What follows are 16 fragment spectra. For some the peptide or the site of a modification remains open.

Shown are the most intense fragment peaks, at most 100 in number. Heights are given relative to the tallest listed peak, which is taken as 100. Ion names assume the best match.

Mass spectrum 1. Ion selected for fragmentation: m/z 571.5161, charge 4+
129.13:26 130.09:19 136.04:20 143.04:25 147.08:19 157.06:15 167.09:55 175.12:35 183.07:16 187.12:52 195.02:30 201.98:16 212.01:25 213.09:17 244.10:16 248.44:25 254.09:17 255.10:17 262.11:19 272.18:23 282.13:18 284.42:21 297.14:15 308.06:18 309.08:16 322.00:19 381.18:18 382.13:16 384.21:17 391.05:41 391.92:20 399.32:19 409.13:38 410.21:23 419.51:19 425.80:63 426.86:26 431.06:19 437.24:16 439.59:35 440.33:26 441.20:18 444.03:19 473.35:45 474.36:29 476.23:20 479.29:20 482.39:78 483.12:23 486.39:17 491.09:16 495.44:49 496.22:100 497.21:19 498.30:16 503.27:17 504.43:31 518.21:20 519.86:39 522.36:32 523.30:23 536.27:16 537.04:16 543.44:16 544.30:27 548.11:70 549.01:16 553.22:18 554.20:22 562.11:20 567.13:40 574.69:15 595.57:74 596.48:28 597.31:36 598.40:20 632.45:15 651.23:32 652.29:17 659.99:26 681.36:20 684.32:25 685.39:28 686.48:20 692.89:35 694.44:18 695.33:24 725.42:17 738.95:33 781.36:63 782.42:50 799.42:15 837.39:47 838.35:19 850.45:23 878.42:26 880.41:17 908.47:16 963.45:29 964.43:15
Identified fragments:
y1-H2O+: 157.06
y1+: 175.12
a2+: 187.12
a3+ or y2-H2O+: 244.10
b3-H2O+: 254.09
y2+: 262.11
b3+: 272.18
y3-H2O+ or a4+: 381.18
y3+: 399.32
b4+: 409.13
y4+: 496.22
y4+ iso1: 497.21
b5+: 522.36
precursor-H2O++++: 567.13
y5+: 597.31
b6+: 651.23
b6+ iso1: 652.29
y6+: 684.32
y7+: 781.36
b8+: 837.39
b8+ iso1: 838.35
y8-H3PO4+: 850.45
a9+: 880.41
b9+: 908.47
y9-H3PO4+: 963.45
y9-H3PO4+ iso1: 964.43
Leading candidate: DVGHLEEGASGGLLS[Phospho]PSTPHSR (very strong)

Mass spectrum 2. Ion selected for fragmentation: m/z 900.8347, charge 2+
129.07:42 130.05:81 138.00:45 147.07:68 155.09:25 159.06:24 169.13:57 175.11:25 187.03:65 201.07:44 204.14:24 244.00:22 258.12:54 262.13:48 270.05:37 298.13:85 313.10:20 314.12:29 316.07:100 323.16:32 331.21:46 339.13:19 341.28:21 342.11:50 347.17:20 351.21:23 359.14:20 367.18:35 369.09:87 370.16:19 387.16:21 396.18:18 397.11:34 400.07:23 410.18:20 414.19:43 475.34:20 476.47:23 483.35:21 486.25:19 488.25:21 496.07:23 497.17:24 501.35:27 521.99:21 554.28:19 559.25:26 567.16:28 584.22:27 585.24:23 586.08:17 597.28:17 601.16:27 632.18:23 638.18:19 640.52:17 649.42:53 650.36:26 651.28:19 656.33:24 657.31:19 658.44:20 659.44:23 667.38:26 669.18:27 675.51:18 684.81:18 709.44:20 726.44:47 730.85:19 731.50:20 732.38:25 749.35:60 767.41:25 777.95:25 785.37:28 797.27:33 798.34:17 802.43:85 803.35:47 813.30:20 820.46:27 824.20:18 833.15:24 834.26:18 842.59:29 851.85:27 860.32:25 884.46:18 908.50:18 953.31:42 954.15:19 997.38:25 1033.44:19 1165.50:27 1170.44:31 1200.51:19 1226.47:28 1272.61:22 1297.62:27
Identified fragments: no assignments
Leading candidate: not identified

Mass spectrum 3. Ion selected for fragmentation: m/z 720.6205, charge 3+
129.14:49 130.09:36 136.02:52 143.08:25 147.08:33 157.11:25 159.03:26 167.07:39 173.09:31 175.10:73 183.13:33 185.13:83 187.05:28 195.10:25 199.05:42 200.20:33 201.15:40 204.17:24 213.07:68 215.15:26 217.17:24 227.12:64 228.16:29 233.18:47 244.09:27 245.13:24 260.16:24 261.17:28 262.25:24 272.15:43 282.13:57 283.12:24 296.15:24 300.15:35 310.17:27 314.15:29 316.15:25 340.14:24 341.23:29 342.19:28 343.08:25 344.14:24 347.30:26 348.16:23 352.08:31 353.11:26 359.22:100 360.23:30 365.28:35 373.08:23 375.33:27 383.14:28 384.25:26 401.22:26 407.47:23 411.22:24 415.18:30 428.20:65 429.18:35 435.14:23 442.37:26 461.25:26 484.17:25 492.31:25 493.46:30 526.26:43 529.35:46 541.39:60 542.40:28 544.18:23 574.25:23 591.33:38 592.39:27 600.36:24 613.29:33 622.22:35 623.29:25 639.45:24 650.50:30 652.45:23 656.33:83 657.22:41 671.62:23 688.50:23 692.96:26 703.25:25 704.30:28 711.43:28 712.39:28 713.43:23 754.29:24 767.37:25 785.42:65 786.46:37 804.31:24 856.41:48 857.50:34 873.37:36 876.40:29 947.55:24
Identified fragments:
Y immonium: 136.02
y1-H2O+: 157.11
y1+ or a2+: 175.10
a3+: 272.15
b3+: 300.15
y3-H2O+: 341.23
y3+: 359.22
y3+ iso1: 360.23
y4-H3PO4+: 428.20
y7++: 442.37
y4+: 526.26
y5-H3PO4+: 541.39
y5-H3PO4+ iso1: 542.40
y5+ or b12++: 639.45
y6-H3PO4+: 656.33
y6-H3PO4+ iso1: 657.22
y12++: 692.96
y6+: 754.29
y7-H3PO4+: 785.42
y7-H3PO4+ iso1: 786.46
y8-H3PO4+: 856.41
y8-H3PO4+ iso1: 857.50
Leading candidate: DSPYPESSPDMAEDLS[Phospho]PSR (very strong)

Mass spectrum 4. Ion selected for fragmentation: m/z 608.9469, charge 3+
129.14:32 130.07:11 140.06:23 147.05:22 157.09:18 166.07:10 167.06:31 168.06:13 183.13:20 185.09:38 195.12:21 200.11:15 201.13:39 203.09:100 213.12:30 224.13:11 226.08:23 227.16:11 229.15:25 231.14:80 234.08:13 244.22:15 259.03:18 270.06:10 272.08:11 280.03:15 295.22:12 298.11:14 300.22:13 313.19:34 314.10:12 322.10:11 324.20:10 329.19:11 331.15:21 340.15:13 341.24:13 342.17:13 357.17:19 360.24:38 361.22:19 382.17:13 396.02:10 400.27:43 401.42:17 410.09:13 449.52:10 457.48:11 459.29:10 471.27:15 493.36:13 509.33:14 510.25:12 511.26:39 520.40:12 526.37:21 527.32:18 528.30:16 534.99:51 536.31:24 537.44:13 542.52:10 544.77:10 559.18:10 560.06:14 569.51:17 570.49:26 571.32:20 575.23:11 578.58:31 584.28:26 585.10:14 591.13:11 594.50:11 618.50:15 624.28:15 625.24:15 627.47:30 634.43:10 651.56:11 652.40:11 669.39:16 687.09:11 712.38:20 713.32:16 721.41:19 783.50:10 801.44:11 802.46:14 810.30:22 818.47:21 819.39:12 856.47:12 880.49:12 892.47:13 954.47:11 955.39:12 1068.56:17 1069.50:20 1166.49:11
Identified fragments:
y1-H2O+: 129.14
y1+: 147.05
a2+: 203.09
b2-H2O+: 213.12
b2+: 231.14
y2+: 234.08
y3+: 331.15
b3+: 360.24
y4-H3PO4+ or y8-H3PO4++: 400.27
y10++ or y11-H3PO4++: 534.99
y12++: 627.47
y7-H3PO4+: 712.38
y6+: 713.32
y7+: 810.30
y9+: 954.47
y10+: 1069.50
y11+: 1166.49
Leading candidate: TEEVLSPDGSPSKS[Phospho]PSK (strong)

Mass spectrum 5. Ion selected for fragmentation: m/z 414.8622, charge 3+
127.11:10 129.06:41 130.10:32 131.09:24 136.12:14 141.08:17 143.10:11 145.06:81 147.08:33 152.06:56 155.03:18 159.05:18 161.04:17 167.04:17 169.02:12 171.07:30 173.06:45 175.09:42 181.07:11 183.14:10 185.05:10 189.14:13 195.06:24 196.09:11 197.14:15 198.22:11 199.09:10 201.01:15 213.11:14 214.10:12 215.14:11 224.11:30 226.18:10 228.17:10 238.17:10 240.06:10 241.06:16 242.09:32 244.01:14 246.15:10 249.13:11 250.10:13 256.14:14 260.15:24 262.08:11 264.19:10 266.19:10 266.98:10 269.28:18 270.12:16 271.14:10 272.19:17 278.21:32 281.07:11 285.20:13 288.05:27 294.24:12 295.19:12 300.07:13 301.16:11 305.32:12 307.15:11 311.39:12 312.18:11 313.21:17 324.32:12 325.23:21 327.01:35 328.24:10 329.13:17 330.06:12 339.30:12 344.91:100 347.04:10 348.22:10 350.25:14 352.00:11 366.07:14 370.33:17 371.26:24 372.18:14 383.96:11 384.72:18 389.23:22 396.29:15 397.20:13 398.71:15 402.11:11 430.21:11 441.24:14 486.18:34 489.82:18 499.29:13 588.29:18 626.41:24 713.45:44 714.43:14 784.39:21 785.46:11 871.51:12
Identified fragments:
a2+: 145.06
b2-H2O+: 155.03
b2+: 173.06
y1+: 175.09
a3+: 246.15
b3-H2O+: 256.14
b6++: 260.15
y5-H3PO4++: 278.21
y3-H2O+: 371.26
y3+: 389.23
y4+: 486.18
y8-H3PO4+: 784.39
y8-H3PO4+ iso1: 785.46
Leading candidate: TATSASAS[Phospho]PTLR (moderate) or TAT[Phospho]SASASPTLR (very weak) or TATS[Phospho]ASASPTLR (very weak)
Too few site-determining ions to place the modification firmly.

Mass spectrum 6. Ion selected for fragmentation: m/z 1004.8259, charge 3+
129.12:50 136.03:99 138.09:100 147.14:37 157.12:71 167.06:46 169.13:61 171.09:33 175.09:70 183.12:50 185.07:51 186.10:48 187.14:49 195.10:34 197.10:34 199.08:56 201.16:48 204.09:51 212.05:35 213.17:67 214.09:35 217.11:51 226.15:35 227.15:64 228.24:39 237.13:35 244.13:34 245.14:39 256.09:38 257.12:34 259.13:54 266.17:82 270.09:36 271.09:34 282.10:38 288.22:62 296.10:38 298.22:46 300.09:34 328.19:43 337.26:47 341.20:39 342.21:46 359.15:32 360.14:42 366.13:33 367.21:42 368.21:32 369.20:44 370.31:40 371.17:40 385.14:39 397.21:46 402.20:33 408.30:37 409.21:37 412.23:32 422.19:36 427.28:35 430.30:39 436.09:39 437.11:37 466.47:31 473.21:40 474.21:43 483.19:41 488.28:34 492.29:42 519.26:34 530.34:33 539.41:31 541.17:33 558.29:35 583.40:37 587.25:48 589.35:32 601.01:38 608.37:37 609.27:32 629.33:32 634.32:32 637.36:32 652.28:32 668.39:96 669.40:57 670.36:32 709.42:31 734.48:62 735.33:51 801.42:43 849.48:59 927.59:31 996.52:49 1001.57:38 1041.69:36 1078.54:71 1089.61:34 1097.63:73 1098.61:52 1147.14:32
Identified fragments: no assignments
Leading candidate: no confident match

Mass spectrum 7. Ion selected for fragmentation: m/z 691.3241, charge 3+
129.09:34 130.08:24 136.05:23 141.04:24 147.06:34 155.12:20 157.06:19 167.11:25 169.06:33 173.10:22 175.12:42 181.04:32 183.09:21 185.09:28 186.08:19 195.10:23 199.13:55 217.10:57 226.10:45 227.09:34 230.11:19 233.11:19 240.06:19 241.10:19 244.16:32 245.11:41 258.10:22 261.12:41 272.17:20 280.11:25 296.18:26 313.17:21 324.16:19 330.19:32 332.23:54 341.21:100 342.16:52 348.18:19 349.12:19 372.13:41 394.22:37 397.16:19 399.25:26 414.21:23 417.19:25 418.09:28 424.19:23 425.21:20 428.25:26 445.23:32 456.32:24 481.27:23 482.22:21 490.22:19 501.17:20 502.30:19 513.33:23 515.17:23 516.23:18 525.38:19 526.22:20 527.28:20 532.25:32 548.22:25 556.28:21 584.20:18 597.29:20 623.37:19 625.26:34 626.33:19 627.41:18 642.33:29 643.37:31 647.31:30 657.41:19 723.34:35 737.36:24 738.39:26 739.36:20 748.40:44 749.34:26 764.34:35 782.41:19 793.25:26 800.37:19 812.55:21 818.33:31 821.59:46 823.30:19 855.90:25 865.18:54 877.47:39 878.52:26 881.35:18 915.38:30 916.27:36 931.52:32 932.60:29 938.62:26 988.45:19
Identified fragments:
y1-H2O+: 129.09
Y immonium: 136.05
y1+: 147.06
a2+: 199.13
b3-H3PO4+: 296.18
y3+: 332.23
b3+: 394.22
y4-NH3+: 428.25
y4+: 445.23
y5+: 532.25
b5-H3PO4+: 556.28
b6-H3PO4+: 643.37
y6+: 647.31
b6-H2O+: 723.34
y7+: 748.40
y7+ iso1: 749.34
y8+: 877.47
y8+ iso1: 878.52
Leading candidate: LLS[Phospho]PYSPQTQETDSIGQK (moderate) or LLSPYS[Phospho]PQTQETDSIGQK (very weak)
Too few site-determining ions to place the modification firmly.

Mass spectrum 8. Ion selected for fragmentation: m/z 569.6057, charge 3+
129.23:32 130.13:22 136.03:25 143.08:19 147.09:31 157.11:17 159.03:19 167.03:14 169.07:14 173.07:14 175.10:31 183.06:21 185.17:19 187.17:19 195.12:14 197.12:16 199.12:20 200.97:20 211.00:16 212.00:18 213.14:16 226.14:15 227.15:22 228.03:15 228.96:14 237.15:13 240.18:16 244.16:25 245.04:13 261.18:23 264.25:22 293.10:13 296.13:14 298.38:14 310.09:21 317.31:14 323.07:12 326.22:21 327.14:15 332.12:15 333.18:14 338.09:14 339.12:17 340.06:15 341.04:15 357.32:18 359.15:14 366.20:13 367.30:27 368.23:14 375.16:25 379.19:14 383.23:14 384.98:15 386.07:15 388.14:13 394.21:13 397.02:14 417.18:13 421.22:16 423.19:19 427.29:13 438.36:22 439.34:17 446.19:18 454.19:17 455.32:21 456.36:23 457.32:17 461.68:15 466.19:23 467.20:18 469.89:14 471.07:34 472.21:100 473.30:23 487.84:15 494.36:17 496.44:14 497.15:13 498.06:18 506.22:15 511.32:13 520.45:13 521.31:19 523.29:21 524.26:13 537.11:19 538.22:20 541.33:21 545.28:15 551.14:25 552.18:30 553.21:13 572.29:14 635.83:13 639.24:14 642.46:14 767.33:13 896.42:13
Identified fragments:
y1+: 147.09
a2+: 199.12
b2+: 227.15
y2+: 261.18
y3+: 375.16
y4-H2O+: 454.19
y4+: 472.21
y4+ iso1: 473.30
y11++: 572.29
b8-H3PO4+: 767.33
b9-H3PO4+: 896.42
Leading candidate: LIAS[Phospho]VADDEAAVPNNK (very strong)

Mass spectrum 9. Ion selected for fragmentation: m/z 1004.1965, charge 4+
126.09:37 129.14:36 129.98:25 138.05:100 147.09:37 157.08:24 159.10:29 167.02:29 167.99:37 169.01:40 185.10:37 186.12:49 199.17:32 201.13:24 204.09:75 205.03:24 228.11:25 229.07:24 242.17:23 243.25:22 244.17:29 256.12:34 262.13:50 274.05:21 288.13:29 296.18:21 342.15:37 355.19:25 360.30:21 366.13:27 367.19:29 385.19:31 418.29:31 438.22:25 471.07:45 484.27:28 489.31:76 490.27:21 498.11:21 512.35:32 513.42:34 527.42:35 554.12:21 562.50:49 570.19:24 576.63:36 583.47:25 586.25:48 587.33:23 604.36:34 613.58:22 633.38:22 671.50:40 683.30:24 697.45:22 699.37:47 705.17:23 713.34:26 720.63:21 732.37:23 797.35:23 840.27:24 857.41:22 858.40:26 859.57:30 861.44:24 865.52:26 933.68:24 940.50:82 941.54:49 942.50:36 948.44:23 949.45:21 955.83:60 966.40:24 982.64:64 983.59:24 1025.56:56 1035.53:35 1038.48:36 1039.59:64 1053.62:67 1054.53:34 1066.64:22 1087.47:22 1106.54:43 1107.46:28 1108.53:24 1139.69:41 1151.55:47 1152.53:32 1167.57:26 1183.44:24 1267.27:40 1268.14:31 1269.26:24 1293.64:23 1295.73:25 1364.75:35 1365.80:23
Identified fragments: no assignments
Leading candidate: unknown

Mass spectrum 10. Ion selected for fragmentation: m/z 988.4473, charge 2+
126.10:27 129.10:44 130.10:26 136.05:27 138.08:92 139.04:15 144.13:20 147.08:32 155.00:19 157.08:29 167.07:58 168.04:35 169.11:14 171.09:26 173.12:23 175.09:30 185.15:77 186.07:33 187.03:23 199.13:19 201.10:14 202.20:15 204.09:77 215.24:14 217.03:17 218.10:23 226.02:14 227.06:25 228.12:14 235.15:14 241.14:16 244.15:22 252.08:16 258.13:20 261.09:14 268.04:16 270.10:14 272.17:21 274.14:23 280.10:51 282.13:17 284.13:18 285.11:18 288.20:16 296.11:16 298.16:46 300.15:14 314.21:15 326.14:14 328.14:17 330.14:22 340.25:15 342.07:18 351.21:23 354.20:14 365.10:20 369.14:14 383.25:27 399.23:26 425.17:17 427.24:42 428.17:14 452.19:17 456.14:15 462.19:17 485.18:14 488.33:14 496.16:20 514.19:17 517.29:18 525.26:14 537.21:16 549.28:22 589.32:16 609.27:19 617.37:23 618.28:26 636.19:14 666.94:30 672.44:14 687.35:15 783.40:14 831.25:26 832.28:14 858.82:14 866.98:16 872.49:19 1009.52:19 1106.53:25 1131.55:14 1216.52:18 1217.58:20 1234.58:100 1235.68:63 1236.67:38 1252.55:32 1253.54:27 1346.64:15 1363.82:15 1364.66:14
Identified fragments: no assignments
Leading candidate: unidentified

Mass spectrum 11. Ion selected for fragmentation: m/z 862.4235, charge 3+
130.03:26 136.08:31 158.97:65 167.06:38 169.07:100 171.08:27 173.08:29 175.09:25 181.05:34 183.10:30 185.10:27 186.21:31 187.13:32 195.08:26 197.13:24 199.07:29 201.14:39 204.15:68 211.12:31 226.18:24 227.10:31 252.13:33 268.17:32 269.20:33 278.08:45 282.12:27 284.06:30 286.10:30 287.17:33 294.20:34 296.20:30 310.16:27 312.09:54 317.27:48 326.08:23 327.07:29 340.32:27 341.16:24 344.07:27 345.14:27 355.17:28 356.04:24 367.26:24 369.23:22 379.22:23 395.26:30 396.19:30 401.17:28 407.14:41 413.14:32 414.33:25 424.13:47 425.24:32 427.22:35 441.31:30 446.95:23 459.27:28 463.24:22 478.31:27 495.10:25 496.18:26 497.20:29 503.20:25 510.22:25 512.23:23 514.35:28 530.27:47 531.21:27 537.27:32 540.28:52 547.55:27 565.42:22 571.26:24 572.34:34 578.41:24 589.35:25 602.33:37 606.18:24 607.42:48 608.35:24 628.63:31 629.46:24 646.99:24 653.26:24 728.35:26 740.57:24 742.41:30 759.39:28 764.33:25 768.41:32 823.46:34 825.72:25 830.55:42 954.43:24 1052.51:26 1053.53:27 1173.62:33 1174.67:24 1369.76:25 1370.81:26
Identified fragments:
y2-H2O+: 186.21
y2+: 204.15
b3+: 287.17
y3+: 317.27
b4-H2O+: 326.08
b4+: 344.07
b5+: 459.27
b6-H2O+: 512.23
b6+: 530.27
y5+: 602.33
b15++: 764.33
b9-H3PO4+: 823.46
y7+: 830.55
y10+: 1173.62
y10+ iso1: 1174.67
y12+: 1369.76
y12+ iso1: 1370.81
Leading candidate: TGQGDAPLT[Phospho]PPTPVDLDLDWVLGK (moderate) or TGQGDAPLTPPT[Phospho]PVDLDLDWVLGK (very weak)
Too few site-determining ions to place the modification firmly.

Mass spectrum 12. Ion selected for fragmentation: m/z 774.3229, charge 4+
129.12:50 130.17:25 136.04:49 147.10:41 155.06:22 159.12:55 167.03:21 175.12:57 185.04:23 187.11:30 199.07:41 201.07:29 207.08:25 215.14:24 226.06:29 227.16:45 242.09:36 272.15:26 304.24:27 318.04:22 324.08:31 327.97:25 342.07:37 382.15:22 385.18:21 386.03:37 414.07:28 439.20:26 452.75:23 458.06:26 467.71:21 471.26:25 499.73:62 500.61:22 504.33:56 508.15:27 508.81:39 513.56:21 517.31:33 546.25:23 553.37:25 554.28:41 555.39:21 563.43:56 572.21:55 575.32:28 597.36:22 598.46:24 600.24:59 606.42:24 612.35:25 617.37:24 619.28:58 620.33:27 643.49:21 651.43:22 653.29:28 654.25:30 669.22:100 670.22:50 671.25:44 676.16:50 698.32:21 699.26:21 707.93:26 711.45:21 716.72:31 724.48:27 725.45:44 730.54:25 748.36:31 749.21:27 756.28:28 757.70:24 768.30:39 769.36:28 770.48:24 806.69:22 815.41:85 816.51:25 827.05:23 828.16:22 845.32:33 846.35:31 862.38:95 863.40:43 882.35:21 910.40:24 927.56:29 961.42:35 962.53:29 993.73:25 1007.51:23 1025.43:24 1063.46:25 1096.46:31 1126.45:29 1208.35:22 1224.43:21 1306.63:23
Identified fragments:
y1+: 175.12
y2+: 304.24
y3-H2O+: 385.18
b5-H3PO4+: 471.26
b10-H3PO4++: 499.73
y4+: 504.33
b6-H3PO4+: 600.24
y5+: 619.28
y5+ iso1: 620.33
b12++: 669.22
b6+: 698.32
b13-H2O++: 724.48
y6+: 748.36
y14++: 815.41
y7+: 862.38
y7+ iso1: 863.40
a8+: 882.35
b8+: 910.40
y8+: 961.42
b9+: 1025.43
b10+: 1096.46
b11-H3PO4+: 1126.45
b11+: 1224.43
y11+: 1306.63
Leading candidate: TS[Phospho]RGSEPDDAQLQPPEDDDVNEDTVER (weak) or TSRGS[Phospho]EPDDAQLQPPEDDDVNEDTVER (weak) or T[Phospho]SRGSEPDDAQLQPPEDDDVNEDTVER (very weak)
Too few site-determining ions to place the modification firmly.

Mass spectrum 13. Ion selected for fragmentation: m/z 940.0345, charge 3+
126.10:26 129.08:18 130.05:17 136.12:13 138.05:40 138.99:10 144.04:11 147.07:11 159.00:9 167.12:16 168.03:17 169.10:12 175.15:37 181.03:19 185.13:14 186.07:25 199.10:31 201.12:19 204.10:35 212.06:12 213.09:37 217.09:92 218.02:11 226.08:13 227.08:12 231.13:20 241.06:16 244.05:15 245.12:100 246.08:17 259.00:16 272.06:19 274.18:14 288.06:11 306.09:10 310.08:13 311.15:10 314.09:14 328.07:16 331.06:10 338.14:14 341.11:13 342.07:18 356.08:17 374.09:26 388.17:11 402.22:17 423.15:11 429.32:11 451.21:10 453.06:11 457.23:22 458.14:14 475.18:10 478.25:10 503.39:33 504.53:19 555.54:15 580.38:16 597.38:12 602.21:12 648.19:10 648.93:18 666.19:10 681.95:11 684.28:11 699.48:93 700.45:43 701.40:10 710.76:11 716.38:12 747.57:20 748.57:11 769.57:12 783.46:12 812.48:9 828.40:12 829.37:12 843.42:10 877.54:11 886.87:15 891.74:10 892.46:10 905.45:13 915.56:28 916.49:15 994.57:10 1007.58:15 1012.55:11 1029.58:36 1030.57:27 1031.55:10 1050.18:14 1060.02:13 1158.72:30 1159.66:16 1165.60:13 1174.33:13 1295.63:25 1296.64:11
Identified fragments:
Y immonium: 136.12
y1+: 175.15
a2+: 217.09
b2+: 245.12
b3+: 374.09
y3+: 402.22
b4-H2O+: 457.23
b4+: 475.18
y4+: 503.39
y6+: 699.48
y6+ iso1: 700.45
y13-H3PO4++: 747.57
y7+: 828.40
y8+: 915.56
y8+ iso1: 916.49
y9-NH3+: 1012.55
y9+: 1029.58
y9+ iso1: 1030.57
b18-H3PO4++: 1060.02
b19++ or y10+: 1158.72
y11+: 1295.63
y11+ iso1: 1296.64
Leading candidate: DEETEESEYDS[Phospho]EHENSEPVTNIR (moderate) or DEETEES[Phospho]EYDSEHENSEPVTNIR (very weak)
Too few site-determining ions to place the modification firmly.

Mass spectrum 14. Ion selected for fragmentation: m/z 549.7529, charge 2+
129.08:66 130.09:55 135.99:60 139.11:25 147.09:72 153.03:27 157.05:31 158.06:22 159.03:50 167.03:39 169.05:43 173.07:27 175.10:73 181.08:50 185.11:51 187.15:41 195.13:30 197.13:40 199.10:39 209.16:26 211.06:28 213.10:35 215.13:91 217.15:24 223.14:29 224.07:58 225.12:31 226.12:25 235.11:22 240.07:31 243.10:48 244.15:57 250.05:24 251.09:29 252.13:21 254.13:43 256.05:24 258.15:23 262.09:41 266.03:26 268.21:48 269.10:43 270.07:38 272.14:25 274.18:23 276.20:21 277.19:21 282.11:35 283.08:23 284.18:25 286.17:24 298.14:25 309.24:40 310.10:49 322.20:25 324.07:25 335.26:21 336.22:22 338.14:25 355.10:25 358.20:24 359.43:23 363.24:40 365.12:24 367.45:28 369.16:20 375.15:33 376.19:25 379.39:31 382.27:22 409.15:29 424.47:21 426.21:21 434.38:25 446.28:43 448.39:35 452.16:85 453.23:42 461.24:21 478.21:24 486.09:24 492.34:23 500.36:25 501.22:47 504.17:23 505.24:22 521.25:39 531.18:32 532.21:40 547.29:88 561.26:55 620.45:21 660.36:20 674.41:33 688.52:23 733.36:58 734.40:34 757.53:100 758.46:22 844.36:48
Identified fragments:
y1-H2O+: 157.05
W immonium: 159.03
b2-H3PO4+: 167.03
y1+: 175.10
y2+: 262.09
b3-H3PO4+: 268.21
y5++: 274.18
a3+: 338.14
y3-NH3+ or y6-H2O++: 358.20
y3+: 375.15
y4+: 446.28
precursor-H3PO4++: 501.22
y5+: 547.29
y6+: 733.36
y6+ iso1: 734.40
Leading candidate: S[Phospho]PTWTALSR (weak) or SPT[Phospho]WTALSR (weak)
Too few site-determining ions to place the modification firmly.

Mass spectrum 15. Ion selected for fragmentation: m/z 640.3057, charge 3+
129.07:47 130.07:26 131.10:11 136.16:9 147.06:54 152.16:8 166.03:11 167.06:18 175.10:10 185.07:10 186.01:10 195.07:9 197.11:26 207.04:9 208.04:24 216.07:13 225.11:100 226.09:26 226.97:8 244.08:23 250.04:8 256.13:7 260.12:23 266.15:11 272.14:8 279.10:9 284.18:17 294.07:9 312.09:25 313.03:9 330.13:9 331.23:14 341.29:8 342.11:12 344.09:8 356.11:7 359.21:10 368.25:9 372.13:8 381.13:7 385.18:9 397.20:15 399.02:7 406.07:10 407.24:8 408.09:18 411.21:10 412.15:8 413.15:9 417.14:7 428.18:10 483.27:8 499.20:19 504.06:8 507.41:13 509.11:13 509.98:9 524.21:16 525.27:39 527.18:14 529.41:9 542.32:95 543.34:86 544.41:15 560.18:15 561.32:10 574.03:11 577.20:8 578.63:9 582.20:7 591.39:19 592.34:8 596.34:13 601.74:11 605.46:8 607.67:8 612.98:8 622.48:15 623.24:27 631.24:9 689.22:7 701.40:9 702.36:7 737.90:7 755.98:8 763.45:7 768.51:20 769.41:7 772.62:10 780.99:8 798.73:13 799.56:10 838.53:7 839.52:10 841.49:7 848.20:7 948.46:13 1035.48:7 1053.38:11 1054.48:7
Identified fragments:
y1-H2O+: 129.07
y1+: 147.06
a2+: 197.11
b2-H2O+: 207.04
b2+: 225.11
y2+: 260.12
y5++: 272.14
b3-H2O+: 294.07
b3+: 312.09
y3-H2O+: 341.29
y3+: 359.21
b4-H2O+: 381.13
b4+: 399.02
y9-H3PO4++: 483.27
a5+: 499.20
y5-H2O+: 525.27
b5+: 527.18
y5+: 543.34
y5+ iso1: 544.41
y10++: 596.34
precursor-H3PO4+++: 607.67
b6-H2O+: 623.24
b12++: 689.22
y7+: 768.51
y7+ iso1: 769.41
b14++: 780.99
b10-H3PO4+: 1053.38
b10-H3PO4+ iso1: 1054.48
Leading candidate: SHSSQNSQQS[Phospho]PKPSVIK (strong)

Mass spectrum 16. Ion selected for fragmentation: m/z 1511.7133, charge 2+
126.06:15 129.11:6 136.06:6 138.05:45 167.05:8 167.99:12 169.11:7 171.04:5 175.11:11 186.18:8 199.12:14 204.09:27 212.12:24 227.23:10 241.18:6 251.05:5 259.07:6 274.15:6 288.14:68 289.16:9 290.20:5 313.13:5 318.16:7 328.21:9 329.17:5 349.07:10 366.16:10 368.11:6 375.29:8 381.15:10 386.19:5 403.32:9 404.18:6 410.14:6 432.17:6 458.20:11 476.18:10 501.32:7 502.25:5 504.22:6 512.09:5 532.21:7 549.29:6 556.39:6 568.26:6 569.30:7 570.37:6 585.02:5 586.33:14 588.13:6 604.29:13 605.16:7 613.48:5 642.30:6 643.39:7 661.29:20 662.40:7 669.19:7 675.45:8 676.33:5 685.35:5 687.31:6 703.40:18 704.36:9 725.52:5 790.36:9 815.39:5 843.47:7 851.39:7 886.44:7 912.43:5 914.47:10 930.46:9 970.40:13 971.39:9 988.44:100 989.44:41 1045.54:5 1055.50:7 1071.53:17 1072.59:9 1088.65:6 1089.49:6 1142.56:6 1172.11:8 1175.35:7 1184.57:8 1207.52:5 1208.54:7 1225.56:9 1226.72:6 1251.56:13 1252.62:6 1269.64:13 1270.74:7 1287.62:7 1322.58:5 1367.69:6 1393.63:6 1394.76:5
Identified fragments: no assignments
Leading candidate: unknown

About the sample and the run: The specimen is from Mus musculus. Instrument: Orbitrap Fusion Lumos. The fragment scans are low resolution (about ±0.5 m/z).